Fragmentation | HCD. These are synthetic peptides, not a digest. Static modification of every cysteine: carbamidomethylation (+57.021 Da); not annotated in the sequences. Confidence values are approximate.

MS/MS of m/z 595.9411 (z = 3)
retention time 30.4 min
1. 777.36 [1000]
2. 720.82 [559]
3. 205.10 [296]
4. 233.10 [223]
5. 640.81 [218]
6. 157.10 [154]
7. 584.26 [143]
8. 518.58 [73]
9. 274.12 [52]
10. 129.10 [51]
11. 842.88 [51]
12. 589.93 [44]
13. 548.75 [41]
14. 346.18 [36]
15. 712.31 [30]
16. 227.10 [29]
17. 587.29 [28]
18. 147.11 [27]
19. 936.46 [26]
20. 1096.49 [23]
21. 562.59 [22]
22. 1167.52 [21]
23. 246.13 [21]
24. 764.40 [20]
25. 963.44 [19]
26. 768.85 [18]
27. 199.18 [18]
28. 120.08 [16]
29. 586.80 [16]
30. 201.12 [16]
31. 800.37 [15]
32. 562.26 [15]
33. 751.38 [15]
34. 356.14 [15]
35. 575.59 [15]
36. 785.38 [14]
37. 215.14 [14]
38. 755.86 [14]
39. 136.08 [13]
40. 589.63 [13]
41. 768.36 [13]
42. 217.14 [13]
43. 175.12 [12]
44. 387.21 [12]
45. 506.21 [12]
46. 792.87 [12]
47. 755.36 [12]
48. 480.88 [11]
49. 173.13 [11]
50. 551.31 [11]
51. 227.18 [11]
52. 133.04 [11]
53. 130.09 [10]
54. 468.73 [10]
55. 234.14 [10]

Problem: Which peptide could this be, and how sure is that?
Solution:
#1 TMLCLACGQSMRTEK, probability 0.99

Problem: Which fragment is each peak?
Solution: 147.11 = y1 | 751.38 = y6 | 936.46 = y8 | 468.73 = y8^2+ | 1096.49 = y9 | 548.75 = y9^2+ | 1167.52 = y10 | 584.26 = y10^2+ | 640.81 = y11^2+ | 720.82 = y12^2+ | 480.88 = y12^3+ | 777.36 = y13^2+ | 518.58 = y13^3+ | 842.88 = y14^2+ | 562.26 = y14^3+ | 233.10 = b2 | 346.18 = b3 | 506.21 = b4 | 129.10 = y1-H2O | 130.09 = y1-NH3 | 712.31 = y12-NH3^2+ | 768.36 = y13-H2O^2+ | 768.85 = y13-NH3^2+ | 205.10 = a2 | 589.93 = precursor-H2O^3+ | 246.13 = internal LC-CO | 274.12 = internal LC | 387.21 = internal LCL | 133.04 = imm C(cam) | 562.59 = y14^3+ isotope